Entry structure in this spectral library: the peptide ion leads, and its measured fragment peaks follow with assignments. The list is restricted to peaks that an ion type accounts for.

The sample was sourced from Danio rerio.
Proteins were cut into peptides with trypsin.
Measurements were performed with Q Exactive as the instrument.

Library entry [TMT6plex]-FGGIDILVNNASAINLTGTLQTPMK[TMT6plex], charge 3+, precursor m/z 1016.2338
- 200.139 : 36 <internal IN-CO>
- 214.119 : 44 <internal VN>
- 228.134 : 42 <internal IN>
- 229.094 : 59 <internal NN>
- 230.171 : 271 <tag ion>
- 376.275 : 240 <y1>
- 473.786 : 57 <y6(2+)>
- 491.285 : 41 <b3>
- 507.319 : 46 <y2>
- 604.369 : 1000 <b4>
- 705.416 : 262 <y4>
- 719.393 : 806 <b5>
- 816.449 : 115 <y5-NH3>
- 832.477 : 541 <b6>
- 945.560 : 646 <b7>
- 1044.626 : 280 <b8>
- 1104.629 : 138 <y8>
- 1158.668 : 58 <b9>
- 1205.669 : 68 <y9>
- 1272.716 : 53 <b10>
- 1483.812 : 44 <b13-H2O>
Certainty: 99%

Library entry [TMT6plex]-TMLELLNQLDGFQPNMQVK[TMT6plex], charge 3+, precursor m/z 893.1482
- 101.072 : 90 <immonium Q>
- 120.081 : 382 <immonium F>
- 230.170 : 113 <tag ion>
- 376.277 : 500 <y1>
- 462.260 : 142 <b2>
- 575.344 : 156 <b3>
- 704.385 : 1000 <b4>
- 734.445 : 142 <y4>
- 817.469 : 787 <b5>
- 930.557 : 411 <b6>
- 945.538 : 466 <y6>
- 1172.664 : 117 <b8>
Certainty: 99%